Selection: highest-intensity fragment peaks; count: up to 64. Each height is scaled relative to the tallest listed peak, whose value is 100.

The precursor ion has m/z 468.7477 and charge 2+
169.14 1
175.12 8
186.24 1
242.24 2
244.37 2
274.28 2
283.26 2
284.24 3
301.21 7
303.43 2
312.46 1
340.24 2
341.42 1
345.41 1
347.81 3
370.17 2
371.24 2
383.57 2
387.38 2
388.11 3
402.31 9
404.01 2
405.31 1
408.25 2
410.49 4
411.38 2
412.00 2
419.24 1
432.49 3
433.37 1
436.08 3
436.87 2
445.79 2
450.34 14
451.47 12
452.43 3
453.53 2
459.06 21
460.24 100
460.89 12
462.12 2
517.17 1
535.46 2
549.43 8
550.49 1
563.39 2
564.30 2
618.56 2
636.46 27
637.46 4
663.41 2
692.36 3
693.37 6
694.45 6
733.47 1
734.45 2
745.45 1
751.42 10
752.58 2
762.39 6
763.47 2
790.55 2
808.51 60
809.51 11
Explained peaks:
y1	175.12
y4	402.31
y5	549.43
y6	636.46
y7	751.42
y8	808.51
b3	301.21
b4	388.11
b7	663.41
b8	762.39
y8-H2O	790.55
b3-NH3	284.24
precursor-H2O 2+	460.24
y5 13C	550.49
y6 13C	637.46
y7 13C	752.58
b8 13C	763.47
y8 13C	809.51
Proposed sequence: KGDSFGAVR
Conf.: 0.99
PTMs: none
Calculated mass: 935.4825 Da
Share of listed intensity explained: 65%
Cleavages seen: 7 of 8
Order not shown by the fragments: G6-A7

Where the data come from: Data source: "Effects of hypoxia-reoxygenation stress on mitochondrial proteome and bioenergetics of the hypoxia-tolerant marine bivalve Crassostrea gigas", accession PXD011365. The biological source of the sample is Magallana gigas. Sample details: material: gill mitochondria. Digestion of the proteins employed trypsin. The fragments were produced by CID. Fragments were measured at unit resolution, so match them within 0.5 m/z.